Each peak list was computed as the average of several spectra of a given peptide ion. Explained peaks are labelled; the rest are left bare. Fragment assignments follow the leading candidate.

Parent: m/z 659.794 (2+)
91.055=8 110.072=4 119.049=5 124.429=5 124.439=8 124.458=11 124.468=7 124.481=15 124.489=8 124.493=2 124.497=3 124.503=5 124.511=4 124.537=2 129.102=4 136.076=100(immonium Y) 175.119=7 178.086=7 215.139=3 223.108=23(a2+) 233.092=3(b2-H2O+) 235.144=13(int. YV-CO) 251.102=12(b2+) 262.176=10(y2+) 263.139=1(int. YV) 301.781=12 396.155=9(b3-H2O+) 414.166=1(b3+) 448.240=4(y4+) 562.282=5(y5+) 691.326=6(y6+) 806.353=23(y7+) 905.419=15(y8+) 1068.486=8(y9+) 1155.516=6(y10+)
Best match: YSYVDENGETK[Methyl] 70%; else YSYVDENGE[Methyl]TK 30%
Species: Escherichia coli

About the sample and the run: Sample origin: Escherichia coli. Tandem mass spectra were obtained by HCD.